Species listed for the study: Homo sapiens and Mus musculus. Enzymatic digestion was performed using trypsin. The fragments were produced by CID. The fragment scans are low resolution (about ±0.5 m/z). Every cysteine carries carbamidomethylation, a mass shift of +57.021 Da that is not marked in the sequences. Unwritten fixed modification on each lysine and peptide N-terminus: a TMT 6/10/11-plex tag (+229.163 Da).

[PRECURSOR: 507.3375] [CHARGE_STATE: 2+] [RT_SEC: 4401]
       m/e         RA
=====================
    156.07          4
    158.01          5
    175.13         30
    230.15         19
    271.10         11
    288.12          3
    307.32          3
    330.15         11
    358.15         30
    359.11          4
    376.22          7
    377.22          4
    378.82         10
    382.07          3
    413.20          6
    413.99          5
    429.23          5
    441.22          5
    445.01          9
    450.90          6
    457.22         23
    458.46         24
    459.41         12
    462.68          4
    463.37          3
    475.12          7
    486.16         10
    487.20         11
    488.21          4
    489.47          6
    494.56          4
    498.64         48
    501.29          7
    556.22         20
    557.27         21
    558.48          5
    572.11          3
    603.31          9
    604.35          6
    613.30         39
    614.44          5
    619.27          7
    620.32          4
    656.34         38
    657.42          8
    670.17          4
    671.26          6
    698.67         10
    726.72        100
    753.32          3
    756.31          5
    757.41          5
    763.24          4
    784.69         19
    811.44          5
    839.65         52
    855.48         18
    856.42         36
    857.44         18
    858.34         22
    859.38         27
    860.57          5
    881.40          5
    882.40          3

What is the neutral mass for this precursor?
1012.660 Da, the result of (m/z minus 1.00728) times 2.

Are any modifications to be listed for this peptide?
None.

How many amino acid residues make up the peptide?
Its length is 7 residues.

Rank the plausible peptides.
1) QVVGLIR: 95%

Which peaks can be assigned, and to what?
175.13 is y1 +R; 288.12 is y2 +I; 458.46 is y4 +GL; 557.27 is y5 +V; 656.34 is y6 +V; 358.15 is b1 +Q; 457.22 is b2 +V; 556.22 is b3 +V; 613.30 is b4 +G; 839.65 is b6 +LI; 158.01 is y1-NH3; 271.10 is y2-NH3; 441.22 is y4-NH3; 330.15 is a1; 429.23 is a2; 811.44 is a6; 498.64 is precursor-H2O++; 359.11 is b1 13C; 614.44 is b4 13C; 657.42 is y6 13C

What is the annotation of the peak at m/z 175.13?
The ion at m/z 175.13 is y1, corresponding to the last residue (R), charge 1+.